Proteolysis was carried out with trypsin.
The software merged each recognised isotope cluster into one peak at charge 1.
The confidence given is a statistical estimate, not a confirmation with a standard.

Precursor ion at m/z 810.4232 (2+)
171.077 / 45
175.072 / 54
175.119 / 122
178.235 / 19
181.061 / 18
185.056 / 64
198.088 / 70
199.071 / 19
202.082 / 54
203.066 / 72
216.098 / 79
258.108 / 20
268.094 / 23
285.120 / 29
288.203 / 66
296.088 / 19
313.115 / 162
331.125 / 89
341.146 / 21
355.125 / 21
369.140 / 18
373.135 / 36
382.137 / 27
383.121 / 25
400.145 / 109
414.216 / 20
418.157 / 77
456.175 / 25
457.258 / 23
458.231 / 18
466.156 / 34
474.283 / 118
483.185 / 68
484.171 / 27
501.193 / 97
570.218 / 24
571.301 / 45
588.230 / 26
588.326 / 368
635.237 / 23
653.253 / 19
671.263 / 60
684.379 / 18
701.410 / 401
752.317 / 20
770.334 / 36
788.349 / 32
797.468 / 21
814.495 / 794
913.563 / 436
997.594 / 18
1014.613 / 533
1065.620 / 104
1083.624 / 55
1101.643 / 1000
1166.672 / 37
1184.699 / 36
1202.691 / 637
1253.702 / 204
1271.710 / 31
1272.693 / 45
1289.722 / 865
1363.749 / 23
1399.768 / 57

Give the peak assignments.
175.12 → y1 +R
288.20 → y2 +L
474.28 → y3 +W
588.33 → y4 +N
701.41 → y5 +L
814.50 → y6 +L
913.56 → y7 +V
1014.61 → y8 +T
1101.64 → y9 +S
1202.69 → y10 +T
1289.72 → y11 +S
203.07 → b2 +DS
331.13 → b3 +Q
418.16 → b4 +S
457.26 → y3-17
571.30 → y4-17
684.38 → y5-17
797.47 → y6-17
997.59 → y8-17
1083.62 → y9-18
1271.71 → y11-18
1272.69 → y11-17
1399.77 → y12-18
185.06 → b2-18
313.12 → b3-18
400.15 → b4-18
501.19 → b5-18
588.23 → b6-18
788.35 → b8-18
175.07 → a2
198.09 → internal SQ-18
216.10 → internal SQ
414.22 → internal LNW

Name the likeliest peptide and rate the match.
DSQSTSTVLLNWLR [almost certain, 99%]

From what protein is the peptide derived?
Protein lava lamp-like (LOC118263635, A0A9R0CWJ0, Spodoptera frugiperda), residues 2876 to 2889 (other genes whose proteins hold it: 1).